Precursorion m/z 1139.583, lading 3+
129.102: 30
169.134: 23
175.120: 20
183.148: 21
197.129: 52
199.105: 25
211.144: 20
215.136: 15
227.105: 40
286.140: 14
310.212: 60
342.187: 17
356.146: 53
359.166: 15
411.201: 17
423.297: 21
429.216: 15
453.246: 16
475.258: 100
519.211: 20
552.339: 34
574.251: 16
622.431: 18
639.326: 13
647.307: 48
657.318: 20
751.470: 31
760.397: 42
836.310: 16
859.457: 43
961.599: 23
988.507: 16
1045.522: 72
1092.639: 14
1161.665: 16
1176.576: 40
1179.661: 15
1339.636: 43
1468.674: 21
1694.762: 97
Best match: AKPVLLEPIMSVEITTPEEYMGEVIGDVNSR
Match confidence: 0.99
PTMs: none; Share of listed intensity explained: 85%; Backbone bonds with an ion: 16 of 30; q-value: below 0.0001; Source protein: Elongation factor G (fusA, Q8NT19); Location: 606-636; Stretches of unproven order: A1-L6, P8-I9, V12-T16, P17-E18, G26-D27, V28-S30
Marked peaks:
129.102: 30 (n/a)
169.134: 23 (internal PV-CO)
175.120: 20 (y1)
183.148: 21 (internal PI-CO)
197.129: 52 (internal PV)
199.105: 25 (internal TP)
211.144: 20 (internal PI)
215.136: 15 (n/a)
227.105: 40 (n/a)
286.140: 14 (internal GEV)
310.212: 60 (internal PVL)
342.187: 17 (internal PIM)
356.146: 53 (internal PEE)
359.166: 15 (y3-NH3)
411.201: 17 (n/a)
423.297: 21 (internal PVLL)
429.216: 15 (internal PIMS)
453.246: 16 (n/a)
475.258: 100 (y4)
519.211: 20 (internal PEEY)
552.339: 34 (internal PVLLE)
574.251: 16 (n/a)
622.431: 18 (b6)
639.326: 13 (n/a)
647.307: 48 (y6)
657.318: 20 (n/a)
751.470: 31 (b7)
760.397: 42 (y7)
836.310: 16 (n/a)
859.457: 43 (y8)
961.599: 23 (b9)
988.507: 16 (y9)
1045.522: 72 (y10)
1092.639: 14 (b10)
1161.665: 16 (b11-H2O)
1176.576: 40 (y11)
1179.661: 15 (b11)
1339.636: 43 (y12)
1468.674: 21 (y13)
1694.762: 97 (y15)

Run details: The sample comes from Corynebacterium glutamicum ATCC 13032. Conditions of this sample: strain: ATCC 13032; genotype: wild type; material: cells; medium: glucose minimal medium; time: late exponential phase; treatment: regular iron; dose: 36 µM iron. The protease used was trypsin. Instrument: TripleTOF 6600.